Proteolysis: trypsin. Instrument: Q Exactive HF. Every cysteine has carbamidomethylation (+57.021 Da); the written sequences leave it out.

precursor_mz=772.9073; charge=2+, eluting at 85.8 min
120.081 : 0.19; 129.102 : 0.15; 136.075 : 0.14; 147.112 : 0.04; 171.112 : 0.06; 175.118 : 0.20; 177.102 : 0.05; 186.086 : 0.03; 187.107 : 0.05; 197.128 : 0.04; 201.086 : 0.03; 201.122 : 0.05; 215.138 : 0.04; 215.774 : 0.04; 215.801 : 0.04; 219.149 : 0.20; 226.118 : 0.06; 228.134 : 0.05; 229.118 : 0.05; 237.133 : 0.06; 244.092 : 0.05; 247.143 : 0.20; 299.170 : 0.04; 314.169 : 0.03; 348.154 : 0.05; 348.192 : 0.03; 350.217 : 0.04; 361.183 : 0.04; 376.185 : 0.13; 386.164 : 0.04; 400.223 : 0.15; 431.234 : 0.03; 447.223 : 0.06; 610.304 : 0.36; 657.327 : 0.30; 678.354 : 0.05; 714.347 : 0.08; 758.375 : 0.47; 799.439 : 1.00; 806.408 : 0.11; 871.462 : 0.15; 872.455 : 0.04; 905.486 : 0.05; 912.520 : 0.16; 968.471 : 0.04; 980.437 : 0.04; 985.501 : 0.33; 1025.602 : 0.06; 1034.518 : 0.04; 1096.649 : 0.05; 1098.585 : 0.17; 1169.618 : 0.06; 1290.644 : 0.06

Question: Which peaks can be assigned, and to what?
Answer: 175.12 y1 +R; 431.23 y3 +QQ; 657.33 y5 +PE; 758.38 y6 +T; 871.46 y7 +I; 985.50 y8 +N; 1098.59 y9 +L; 1169.62 y10 +A; 247.14 b2 +VF; 376.19 b3 +E; 447.22 b4 +A; 968.47 y8-NH3; 219.15 a2; 348.19 a3; 197.13 internal IT-H2O; 201.09 internal EA; 215.14 internal IT; 228.13 internal LN; 299.17 internal ALN; 314.17 internal EAL; 348.15 internal FEA; 386.16 internal EQQ; 120.08 imm F

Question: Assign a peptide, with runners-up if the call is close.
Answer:
1. VFEALNITPEQQR (99%)
Probably co-isolated: VHLEQAQVENAALIPQQAVTR/3 at m/z 772.42, with 237.13 b2; 350.22 b3; 678.35 b6; 799.44 y7; 806.41 b7; 905.49 b8; 912.52 y8; 1025.60 y9; 1034.52 b9; 1096.65 y10; 1290.64 b12